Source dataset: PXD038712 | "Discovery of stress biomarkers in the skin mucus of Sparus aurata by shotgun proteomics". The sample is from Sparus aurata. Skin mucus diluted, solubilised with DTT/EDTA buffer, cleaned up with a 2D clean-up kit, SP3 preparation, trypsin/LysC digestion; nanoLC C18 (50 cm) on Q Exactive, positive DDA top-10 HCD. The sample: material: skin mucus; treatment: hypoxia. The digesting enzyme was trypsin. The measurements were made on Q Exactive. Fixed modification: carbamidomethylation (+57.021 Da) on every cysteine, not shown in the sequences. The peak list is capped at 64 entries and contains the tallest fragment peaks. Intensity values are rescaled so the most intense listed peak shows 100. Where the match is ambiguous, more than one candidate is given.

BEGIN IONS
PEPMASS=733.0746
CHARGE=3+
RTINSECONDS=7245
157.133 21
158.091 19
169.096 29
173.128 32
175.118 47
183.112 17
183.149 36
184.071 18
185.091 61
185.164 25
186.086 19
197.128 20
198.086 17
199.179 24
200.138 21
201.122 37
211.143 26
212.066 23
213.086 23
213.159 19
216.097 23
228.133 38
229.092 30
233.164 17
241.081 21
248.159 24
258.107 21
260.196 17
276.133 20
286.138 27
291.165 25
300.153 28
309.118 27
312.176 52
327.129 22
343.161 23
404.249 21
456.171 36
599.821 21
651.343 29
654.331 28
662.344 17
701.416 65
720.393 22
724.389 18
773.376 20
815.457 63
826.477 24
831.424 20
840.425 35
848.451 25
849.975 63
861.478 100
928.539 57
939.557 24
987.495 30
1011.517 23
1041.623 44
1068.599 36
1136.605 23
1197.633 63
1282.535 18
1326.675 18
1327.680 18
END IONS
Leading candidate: TTTPSTPAVSNVLINPSLIGSK
Estimated confidence: 0.90
Modified residues: none
Chemical formula: C96H165N25O33
Monoisotopic mass: 2196.2002 Da
Precursor error: +0.8 ppm
Matched intensity: 19%
Protein match: TAF9 RNA polymerase II, TATA box binding protein (TBP)-associated factor (TAF9, A0A671VBX0)
Protein positions: 195-216
Species: Sparus aurata
Measured neutral mass: 2196.202 Da
Stretches of unproven order: T1-V12, P16-L18, G20-K22
Fragment assignments:
y7	701.416
y8	815.457
b2-18	185.091
y9	928.539
y10	1041.623
b3-18	286.138
y3	291.165
y4	404.249
Probable second peptide in the scan: NNEDVNAIEPLFSVNIDHR, charge 3, m/z 732.69; its peaks: y1 175.118, b2 229.092, y2 312.176, y5 654.331, y7 840.425, y8 987.495, y10 1197.633, y11 1326.675